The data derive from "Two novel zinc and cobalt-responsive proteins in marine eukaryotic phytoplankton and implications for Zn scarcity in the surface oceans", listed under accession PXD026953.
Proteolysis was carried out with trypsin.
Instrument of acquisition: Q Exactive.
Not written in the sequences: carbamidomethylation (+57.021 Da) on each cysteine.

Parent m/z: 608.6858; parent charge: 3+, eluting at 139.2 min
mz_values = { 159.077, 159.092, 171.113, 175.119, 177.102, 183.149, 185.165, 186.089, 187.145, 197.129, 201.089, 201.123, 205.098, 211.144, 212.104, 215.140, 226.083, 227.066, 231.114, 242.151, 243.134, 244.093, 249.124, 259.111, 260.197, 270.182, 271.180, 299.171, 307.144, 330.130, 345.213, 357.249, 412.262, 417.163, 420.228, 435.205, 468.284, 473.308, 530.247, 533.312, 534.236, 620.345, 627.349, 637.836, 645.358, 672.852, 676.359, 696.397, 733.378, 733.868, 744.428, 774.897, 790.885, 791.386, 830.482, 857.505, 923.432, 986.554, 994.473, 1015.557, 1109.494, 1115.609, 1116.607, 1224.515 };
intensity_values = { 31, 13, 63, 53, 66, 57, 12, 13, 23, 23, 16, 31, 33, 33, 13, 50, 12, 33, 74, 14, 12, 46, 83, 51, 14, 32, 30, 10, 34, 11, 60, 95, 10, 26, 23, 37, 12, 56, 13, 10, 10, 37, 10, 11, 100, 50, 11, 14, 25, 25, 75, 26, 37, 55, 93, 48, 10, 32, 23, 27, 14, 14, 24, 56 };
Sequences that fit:
#1 VAVLGAAGGIGQPLSLLCK | confident
Modifications: only the fixed ones | Theoretical neutral mass: 1823.0339 Da | Mass error: +0.9 ppm | Explained intensity: 15% | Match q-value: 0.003 | Protein: Malate dehydrogenase (MDH1, B8BQC2) | Residues: 36-54
Fragment assignments:
- 307.144: y2
- 420.228: y3
- 533.312: y4
- 620.345: y5
- 830.482: y7
- 1015.557: y9
- 171.113: b2
- 270.182: b3